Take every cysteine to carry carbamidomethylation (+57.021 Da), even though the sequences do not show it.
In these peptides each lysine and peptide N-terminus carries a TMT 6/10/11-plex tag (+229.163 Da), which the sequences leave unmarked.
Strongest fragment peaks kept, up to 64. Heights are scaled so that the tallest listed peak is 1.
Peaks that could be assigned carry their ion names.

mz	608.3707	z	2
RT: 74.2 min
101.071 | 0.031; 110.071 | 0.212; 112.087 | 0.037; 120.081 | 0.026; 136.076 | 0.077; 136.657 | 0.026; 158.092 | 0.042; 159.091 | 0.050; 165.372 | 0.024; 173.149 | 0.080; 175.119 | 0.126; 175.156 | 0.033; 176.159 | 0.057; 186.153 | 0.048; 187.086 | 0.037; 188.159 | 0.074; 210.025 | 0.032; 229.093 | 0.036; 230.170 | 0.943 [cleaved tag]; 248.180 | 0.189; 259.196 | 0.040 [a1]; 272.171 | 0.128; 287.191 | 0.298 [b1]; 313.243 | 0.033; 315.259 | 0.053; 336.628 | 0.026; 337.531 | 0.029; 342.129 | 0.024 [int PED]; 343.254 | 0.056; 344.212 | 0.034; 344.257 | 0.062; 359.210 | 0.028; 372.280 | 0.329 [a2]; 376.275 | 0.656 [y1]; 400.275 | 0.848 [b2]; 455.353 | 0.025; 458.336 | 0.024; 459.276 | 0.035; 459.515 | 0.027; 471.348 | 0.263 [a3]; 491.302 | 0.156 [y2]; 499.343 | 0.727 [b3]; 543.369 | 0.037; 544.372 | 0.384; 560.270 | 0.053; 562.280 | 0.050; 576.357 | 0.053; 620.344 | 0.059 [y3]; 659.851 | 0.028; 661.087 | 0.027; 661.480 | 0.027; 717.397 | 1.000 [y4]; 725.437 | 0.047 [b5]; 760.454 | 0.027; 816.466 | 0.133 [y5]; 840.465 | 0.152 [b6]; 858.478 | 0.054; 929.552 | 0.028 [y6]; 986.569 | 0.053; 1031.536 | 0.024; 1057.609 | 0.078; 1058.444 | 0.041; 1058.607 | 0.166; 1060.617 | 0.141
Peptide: GLVPEDK
Assignment confidence: confident, 99%
Runners-up: n/a
Monoisotopic mass: 1214.7276 Da
Protein's organism: Mus musculus
Neutral mass: 1214.727 Da

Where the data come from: The specimen is from Mus musculus. The sample: material: primary lung fibroblasts; tmt channels: control, hypoosmotic, hyperosmotic, low temperature, high temperature (duplicates) mixed in one run. Enzyme used for proteolysis: trypsin. Setup: Q Exactive, HCD.